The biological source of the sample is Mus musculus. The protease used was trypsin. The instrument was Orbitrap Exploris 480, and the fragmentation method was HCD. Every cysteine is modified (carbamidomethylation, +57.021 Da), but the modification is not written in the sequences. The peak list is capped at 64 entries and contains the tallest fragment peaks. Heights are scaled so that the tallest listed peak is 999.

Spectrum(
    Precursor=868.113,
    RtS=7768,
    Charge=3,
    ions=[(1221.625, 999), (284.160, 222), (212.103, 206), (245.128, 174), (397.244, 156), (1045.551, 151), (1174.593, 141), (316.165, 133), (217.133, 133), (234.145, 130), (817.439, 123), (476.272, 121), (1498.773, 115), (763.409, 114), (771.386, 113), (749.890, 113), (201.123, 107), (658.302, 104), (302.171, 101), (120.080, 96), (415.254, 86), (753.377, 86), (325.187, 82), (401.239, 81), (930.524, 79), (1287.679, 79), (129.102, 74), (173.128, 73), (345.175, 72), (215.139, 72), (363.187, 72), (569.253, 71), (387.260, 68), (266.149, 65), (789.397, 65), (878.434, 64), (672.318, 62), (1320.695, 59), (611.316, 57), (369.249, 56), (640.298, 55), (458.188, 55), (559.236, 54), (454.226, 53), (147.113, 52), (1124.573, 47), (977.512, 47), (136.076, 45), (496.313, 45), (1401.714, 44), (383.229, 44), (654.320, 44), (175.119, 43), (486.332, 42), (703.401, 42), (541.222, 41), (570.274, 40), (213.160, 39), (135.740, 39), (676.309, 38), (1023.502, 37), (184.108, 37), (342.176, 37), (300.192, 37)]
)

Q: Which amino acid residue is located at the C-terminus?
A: Lysine (K)

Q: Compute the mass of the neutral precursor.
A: Subtract 1.00728 from the m/z and multiply the result by 3: 2601.317 Da.

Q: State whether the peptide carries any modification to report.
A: No, nothing to report.

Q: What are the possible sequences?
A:
- VTTDTGTIPFAPNLEDINNILESK [confident]

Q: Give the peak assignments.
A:
m/z 284.160: b3-H2O
m/z 1045.551: y9
m/z 1174.593: y10
m/z 316.165: int PFA
m/z 234.145: y2
m/z 817.439: y7
m/z 476.272: y4
m/z 1498.773: y13
m/z 771.386: b8-H2O
m/z 749.890: y13++
m/z 201.123: b2
m/z 658.302: b7-H2O
m/z 302.171: b3
m/z 120.080: imm(F)
m/z 325.187: int PNL
m/z 930.524: y8
m/z 1287.679: y11
m/z 129.102: y1-H2O
m/z 173.128: a2
m/z 345.175: y3-H2O
m/z 363.187: y3
m/z 569.253: int PNLED
m/z 789.397: b8
m/z 454.226: int PNLE
m/z 147.113: y1
m/z 1401.714: y12
m/z 703.401: y6
m/z 676.309: b7
m/z 342.176: int INN
Looks chimeric with: LTSLVPFVDAFQLER (2+, m/z 867.98): y1 175.119, b2 215.139, b4 415.254, y6 763.409, y7 878.434, y9 1124.573, y10 1221.625, y11 1320.695